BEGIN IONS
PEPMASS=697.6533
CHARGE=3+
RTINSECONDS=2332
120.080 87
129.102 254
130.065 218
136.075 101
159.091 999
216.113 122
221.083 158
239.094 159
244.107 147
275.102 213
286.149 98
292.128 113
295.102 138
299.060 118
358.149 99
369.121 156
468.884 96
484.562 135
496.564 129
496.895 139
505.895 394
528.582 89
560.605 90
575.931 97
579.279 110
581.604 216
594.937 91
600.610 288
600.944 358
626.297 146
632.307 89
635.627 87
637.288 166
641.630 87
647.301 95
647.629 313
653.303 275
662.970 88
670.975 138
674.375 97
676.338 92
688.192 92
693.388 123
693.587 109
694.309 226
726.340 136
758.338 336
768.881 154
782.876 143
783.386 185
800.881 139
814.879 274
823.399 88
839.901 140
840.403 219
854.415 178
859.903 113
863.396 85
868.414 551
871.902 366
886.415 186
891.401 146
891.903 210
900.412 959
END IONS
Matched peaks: 159.091 imm(W), 900.412 b15(2+), 871.902 b14(2+), 758.338 b12(2+), 814.879 b13(2+), 694.309 b11(2+), 891.903 b15-NH3(2+), 637.288 b10(2+), 891.401 b15-H2O(2+), 292.128 y2, 136.075 imm(Y), 358.149 internal NGW, 286.149 b2, 863.396 b14-NH3(2+)
Candidate sequences:
  ERPSAYM[+15.9949]REHNQLNGWS | high, 90%
Formula: C88H131N29O29S
Calculated monoisotopic mass: 2089.9388 Da
Mass error: -0.4 ppm
Matched intensity: 34%
Bonds covered: 7 of 16
From protein: Transmembrane glycoprotein NMB (GPNMB, Q14956)
Location: 32-48
Species: Homo sapiens

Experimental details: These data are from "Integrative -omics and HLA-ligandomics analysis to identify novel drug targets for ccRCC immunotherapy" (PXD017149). Derived from Homo sapiens. No digest: the peptides were measured without adding a protease. The spectra come from LTQ Orbitrap, and fragmentation was by HCD.